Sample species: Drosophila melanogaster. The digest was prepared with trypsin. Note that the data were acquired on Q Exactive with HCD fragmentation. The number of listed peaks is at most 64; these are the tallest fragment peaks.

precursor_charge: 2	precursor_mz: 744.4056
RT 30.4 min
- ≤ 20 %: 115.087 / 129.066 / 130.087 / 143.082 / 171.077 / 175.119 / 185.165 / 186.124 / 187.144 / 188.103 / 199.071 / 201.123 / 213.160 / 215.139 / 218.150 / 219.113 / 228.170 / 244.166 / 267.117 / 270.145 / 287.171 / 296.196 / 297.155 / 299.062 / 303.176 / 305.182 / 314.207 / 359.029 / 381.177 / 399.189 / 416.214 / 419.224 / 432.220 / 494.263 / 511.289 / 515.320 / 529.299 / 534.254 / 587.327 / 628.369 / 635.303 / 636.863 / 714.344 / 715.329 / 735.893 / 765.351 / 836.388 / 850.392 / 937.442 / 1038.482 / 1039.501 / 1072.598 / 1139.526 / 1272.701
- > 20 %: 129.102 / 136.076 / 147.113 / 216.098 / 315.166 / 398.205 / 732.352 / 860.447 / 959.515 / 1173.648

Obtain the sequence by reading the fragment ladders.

The precursor's neutral mass is 1486.797 Da, given m/z 744.4056 and charge 2+.

Start at 19.018 (water plus a proton) and follow the y series from the C-terminus:
y1 147.113: +128.095 = K
y2 218.150: +71.037 = A
y3 305.182: +87.032 = S
y4 419.224: +114.042 = N
y5 534.254: +115.030 = D
y6 635.303: +101.049 = T
y7 732.352: +97.049 = P
y8 860.447: +128.095 = K
y9 959.515: +99.068 = V
y10 1072.598: +113.083 = L/I
y11 1173.648: +101.050 = T
From the last y ion to the intact peptide (MH+): 314.16 = a gap that fits K + W, or Q + W (order open)

b ladder as read from the N-terminus, with a proton (1.007) as the base:
b2 216.098: +215.091 = a gap that fits N + T, or Q + S (order open)
b3 315.166: +99.068 = V
b4 416.214: +101.048 = T
b5 529.299: +113.085 = L/I
b6 628.369: +99.070 = V

That gives {215.091}VTLVKPTDNSAK; these steps do not settle the rest. L is written for L/I.

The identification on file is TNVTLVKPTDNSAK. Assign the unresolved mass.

TN accounts for the 215.091 gap (calc. 215.091).
Whole peptide: calculated 1486.799 Da, measured 1486.797.

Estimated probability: 0.99
What each peak is: y(1) = 147.113 | y(2) = 218.150 | y(3) = 305.182 | y(4) = 419.224 | y(5) = 534.254 | y(6) = 635.303 | y(7) = 732.352 | y(8) = 860.447 | y(9) = 959.515 | y(10) = 1072.598 | y(11) = 1173.648 | y(11)^2 = 587.327 | y(12)^2 = 636.863 | b(2) = 216.098 | b(3) = 315.166 | b(4) = 416.214 | b(5) = 529.299 | b(6) = 628.369 | y(1)-18 = 129.102 | y(1)-17 = 130.087 | y(2)-17 = 201.123 | y(7)-18 = 714.344 | y(7)-17 = 715.329 | b(2)-17 = 199.071 | b(3)-18 = 297.155 | b(4)-18 = 398.205 | b(4)-17 = 399.189 | b(5)-18 = 511.289 | a(2) = 188.103 | a(3) = 287.171 | parent-17^2 = 735.893 | int. LV-28 = 185.165 | int. TL-28 = 187.144 | int. LV = 213.160 | int. TL = 215.139 | int. VK = 228.170 | int. VTL-18 = 296.196 | int. VTL = 314.207